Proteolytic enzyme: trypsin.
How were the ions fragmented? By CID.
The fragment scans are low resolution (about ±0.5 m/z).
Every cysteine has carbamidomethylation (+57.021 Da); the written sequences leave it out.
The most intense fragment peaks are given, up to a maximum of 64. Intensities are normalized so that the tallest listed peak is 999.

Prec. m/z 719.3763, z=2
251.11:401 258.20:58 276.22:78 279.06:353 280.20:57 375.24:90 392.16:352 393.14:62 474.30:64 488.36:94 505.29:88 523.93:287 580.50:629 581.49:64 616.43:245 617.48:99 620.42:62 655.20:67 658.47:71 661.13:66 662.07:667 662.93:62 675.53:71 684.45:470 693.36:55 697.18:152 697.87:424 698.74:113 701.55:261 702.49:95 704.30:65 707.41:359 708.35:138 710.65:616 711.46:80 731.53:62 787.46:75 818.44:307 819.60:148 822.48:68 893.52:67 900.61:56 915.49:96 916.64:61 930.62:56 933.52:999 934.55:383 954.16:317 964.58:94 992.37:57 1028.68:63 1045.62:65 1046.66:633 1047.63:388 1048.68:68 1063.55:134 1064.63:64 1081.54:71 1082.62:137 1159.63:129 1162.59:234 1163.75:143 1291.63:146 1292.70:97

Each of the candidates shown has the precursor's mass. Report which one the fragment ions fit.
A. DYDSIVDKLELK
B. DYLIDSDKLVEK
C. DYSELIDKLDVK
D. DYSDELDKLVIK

Best fit: B
Matched ions (b and y): 6 for A, 22 for B, 7 for C and 5 for D.

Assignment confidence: 0.99
Assignments:
ion	m/z
y2	276.22
y3	375.24
y4	488.36
y5	616.43
y6	731.53
y7	818.44
y8	933.52
y9	1046.66
y9^2+	523.93
y10	1159.63
y10^2+	580.50
y11^2+	662.07
b2	279.06
b3	392.16
b4	505.29
b5	620.42
b6	707.41
b7	822.48
b9	1063.55
b10	1162.59
b11	1291.63
y2-18	258.20
y8-18	915.49
y9-18	1028.68
b9-18	1045.62
a2	251.11
parent-18^2+	710.65
b3 13C	393.14
y5 13C	617.48
b6 13C	708.35
y7 13C	819.60
y8-18 13C	916.64
y8 13C	934.55
y9 13C	1047.63
b9 13C	1064.63
b10 13C	1163.75
b11 13C	1292.70